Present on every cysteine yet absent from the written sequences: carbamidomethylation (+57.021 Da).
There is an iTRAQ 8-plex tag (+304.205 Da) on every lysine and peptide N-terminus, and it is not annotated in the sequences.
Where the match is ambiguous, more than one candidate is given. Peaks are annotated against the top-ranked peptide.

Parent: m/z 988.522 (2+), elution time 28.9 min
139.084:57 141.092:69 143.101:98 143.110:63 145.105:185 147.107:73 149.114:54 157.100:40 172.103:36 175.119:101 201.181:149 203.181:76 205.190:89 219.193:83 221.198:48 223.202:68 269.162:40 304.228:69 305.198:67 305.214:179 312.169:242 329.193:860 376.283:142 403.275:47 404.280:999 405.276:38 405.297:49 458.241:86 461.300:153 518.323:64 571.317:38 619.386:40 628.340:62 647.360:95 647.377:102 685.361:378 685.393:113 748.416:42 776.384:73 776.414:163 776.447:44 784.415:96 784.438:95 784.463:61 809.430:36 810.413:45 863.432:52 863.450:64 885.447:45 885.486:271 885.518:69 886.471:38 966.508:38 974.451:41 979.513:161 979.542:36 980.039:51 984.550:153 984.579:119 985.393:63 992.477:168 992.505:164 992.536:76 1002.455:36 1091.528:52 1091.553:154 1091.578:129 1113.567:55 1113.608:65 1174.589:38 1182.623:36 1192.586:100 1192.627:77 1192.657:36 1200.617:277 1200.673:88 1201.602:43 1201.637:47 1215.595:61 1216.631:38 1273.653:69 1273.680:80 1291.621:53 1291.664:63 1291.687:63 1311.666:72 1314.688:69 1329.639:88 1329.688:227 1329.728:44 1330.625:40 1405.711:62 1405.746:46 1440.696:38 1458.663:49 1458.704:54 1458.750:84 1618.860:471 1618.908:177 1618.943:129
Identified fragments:
ion	m/z
y1	175.12
whole tag	305.21
y3-NH3	312.17
y3	329.19
a1	376.28
b1	404.28
y4	458.24
b2	461.30
b3	518.32
y5	571.32
y6	628.34
b4	647.36
y7	685.36
a5	748.42
b5	776.41
y8	784.44
b6	863.45
y9	885.49
p-H2O^2+	979.51
y10	984.55
b7	992.48
b8	1091.55
y11	1113.61
b9-H2O	1174.59
y12-H2O	1182.62
b9	1192.59
y12	1200.62
b10-H2O	1273.65
b10	1291.66
y13-H2O	1311.67
y13	1329.69
b12	1405.71
y14-H2O	1440.70
y14	1458.70
Peptide call: VGGEESEVTVGGLEPGR [very high, 99%]
Modifications: only the fixed ones | Cleavages seen: 15 of 16 | Source protein: Tenascin XB (TNXB, A0ABI7YZP1) | Species: Felis catus | Measured neutral mass: 1975.029 Da | Order taken from the database: P15-G16

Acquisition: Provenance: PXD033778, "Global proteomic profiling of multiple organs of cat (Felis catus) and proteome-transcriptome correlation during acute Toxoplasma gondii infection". Source organism: Felis catus. The sample: time: 7 days post-infection. Digestion was done with trypsin. Acquisition instrument: TripleTOF 5600.